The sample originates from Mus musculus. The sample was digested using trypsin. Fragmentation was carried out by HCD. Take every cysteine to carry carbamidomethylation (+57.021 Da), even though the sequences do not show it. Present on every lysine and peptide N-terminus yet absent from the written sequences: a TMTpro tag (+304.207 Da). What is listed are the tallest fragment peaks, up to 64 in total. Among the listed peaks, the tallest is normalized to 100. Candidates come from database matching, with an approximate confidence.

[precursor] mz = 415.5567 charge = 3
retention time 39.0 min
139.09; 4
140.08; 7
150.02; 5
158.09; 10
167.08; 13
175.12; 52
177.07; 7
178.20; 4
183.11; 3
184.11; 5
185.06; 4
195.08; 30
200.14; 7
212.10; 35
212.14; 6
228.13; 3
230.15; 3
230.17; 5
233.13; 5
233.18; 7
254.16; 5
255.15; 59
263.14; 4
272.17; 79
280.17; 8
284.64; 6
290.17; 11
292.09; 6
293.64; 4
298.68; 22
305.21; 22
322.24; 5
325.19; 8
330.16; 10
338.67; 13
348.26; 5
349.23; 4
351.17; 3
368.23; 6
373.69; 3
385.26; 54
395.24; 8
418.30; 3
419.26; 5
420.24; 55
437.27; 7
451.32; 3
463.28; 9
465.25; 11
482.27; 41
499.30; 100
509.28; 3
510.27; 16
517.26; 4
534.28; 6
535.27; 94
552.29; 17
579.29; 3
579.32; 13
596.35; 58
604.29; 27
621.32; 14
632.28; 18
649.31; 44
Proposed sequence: DDNPNLPR [very high]
Modifications: only the fixed ones
Molecular formula: C46[13C]7H86N14[15N]2O18
Calculated monoisotopic mass: 1243.6482 Da
Mass error: +0.1 ppm
Matched intensity: 73%
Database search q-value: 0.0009
Protein match: Albumin (ALB, P02768)
Protein positions: 131-138
Organism: Homo sapiens
Neutral mass: 1243.648 Da
Order not fixed by the main ion series: none
Matched peaks:
m/z 175.12: y1
m/z 272.17: y2
m/z 385.26: y3
m/z 499.30: y4
m/z 596.35: y5
m/z 298.68: y5^2
m/z 420.24: b1
m/z 535.27: b2
m/z 649.31: b3
m/z 158.09: y1-NH3
m/z 254.16: y2-H2O
m/z 255.15: y2-NH3
m/z 368.23: y3-NH3
m/z 482.27: y4-NH3
m/z 579.32: y5-NH3
m/z 290.17: y5-NH3^2
m/z 517.26: b2-H2O
m/z 632.28: b3-NH3
m/z 621.32: a3
m/z 184.11: internal-NP-CO
m/z 200.14: internal-NL-CO
m/z 212.10: internal-NP
m/z 228.13: internal-NL
m/z 325.19: internal-PNL
m/z 305.21: whole tag